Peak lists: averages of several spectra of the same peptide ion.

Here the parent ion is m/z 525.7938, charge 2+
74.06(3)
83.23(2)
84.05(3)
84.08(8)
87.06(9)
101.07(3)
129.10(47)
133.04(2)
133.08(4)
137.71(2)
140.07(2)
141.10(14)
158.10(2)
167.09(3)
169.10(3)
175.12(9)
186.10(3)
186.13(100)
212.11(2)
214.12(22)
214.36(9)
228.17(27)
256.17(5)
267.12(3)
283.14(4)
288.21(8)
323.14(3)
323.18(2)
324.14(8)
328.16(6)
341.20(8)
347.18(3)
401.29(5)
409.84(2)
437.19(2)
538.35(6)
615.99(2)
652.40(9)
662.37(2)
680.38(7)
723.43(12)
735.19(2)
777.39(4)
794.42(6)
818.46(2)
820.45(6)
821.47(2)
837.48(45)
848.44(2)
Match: [Carbamidomethyl]-GVNANHIIR - 0.99
Modifications: carbamidomethylation on the N-terminus | Calculated monoisotopic mass: 1049.5730 Da | Matched intensity: 54% | Cleavages seen: 7 of 8 | From protein: Glycerol kinase (glpK, P0A6F3) | Location: 371-379 | Species: Escherichia coli
Fragment matches:
- y1, 175.12
- y2, 288.21
- y3, 401.29
- y4, 538.35
- y5, 652.40
- y6, 723.43
- y7, 837.48
- b2, 214.12
- b3, 328.16
- y1-NH3, 158.10
- y7-NH3, 820.45
- a1, 87.06
- a2, 186.13
- int(NANH), 437.19

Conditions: The sample material stems from Escherichia coli. Fragmentation technique: HCD.